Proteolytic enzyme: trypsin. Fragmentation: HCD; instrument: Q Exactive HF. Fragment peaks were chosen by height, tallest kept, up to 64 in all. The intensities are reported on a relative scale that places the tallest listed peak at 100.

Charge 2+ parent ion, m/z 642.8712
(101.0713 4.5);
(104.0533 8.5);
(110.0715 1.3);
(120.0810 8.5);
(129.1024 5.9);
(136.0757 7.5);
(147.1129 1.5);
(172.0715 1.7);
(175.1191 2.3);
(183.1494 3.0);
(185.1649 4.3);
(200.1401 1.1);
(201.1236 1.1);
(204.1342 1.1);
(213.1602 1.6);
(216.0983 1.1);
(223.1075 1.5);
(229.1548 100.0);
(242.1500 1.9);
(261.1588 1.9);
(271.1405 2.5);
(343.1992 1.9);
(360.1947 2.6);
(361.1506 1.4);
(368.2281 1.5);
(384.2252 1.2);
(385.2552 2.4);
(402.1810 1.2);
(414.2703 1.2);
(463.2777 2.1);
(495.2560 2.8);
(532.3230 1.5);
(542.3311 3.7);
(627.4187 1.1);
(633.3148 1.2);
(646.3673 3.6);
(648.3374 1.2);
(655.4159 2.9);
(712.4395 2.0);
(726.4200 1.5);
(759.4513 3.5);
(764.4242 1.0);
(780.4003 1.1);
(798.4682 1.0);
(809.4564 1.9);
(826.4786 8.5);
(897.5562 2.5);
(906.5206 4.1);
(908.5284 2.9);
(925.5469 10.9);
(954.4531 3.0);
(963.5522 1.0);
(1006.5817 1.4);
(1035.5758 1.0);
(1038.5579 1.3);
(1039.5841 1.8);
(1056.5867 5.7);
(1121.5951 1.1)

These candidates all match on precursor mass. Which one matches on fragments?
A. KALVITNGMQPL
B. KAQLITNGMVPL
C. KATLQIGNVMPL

Choose C, KATLQIGNVMPL.

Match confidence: very high
Identified fragments:
mz,ion
229.1548,y2
360.1947,y3
200.1401,b2
414.2703,b4
542.3311,b5
655.4159,b6
712.4395,b7
826.4786,b8
925.5469,b9
463.2777,b9++
1056.5867,b10
809.4564,b8-NH3
908.5284,b9-NH3
627.4187,a6
897.5562,a9
172.0715,int GN
242.1500,int LQ
271.1405,int GNV
343.1992,int TLQ
384.2252,int IGNV
402.1810,int GNVM
101.0713,Imm-Q
104.0533,Imm-M